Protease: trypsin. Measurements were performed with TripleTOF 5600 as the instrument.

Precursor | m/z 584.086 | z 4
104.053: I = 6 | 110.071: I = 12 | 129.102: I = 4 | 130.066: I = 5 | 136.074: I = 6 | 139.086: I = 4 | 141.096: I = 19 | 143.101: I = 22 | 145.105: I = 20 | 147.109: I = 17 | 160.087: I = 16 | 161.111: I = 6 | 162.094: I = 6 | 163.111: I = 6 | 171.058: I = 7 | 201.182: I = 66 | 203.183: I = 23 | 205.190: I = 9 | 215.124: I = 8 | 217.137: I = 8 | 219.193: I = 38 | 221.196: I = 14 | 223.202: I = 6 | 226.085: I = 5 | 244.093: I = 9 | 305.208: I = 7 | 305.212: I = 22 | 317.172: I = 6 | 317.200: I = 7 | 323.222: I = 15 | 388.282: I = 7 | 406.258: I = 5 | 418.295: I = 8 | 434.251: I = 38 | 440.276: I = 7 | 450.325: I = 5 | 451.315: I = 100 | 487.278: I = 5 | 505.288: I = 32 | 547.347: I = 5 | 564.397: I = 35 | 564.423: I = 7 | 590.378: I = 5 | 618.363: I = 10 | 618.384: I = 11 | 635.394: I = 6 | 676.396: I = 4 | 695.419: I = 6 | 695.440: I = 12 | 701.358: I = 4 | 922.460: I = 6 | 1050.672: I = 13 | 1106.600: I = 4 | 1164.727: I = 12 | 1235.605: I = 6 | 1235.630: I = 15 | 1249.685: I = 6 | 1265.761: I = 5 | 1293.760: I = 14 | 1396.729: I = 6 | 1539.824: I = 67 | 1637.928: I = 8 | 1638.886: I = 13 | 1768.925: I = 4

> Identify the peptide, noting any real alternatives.
(itraq8)-EALK(itraq8)NEMDVMIK(itraq8), firm

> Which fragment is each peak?
Imm-M 104.053; int. NE 244.093; intact tag 305.212; a1 406.258; b1 434.251; y1 451.315; b2-H2O 487.278; b2 505.288; int. K(itraq8)N 547.347; y2 564.397; a3 590.378; b3 618.384; y3 695.440; b4 1050.672; b5 1164.727; a6 1265.761; b6 1293.760; b8 1539.824; b9 1638.886

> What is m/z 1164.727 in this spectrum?
Ion: b5. m/z: 1164.727. Corresponds to the first 5 residues (EALKN), charge 1+.

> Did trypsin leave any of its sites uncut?
Cleavage did not occur after K4; the total is 1.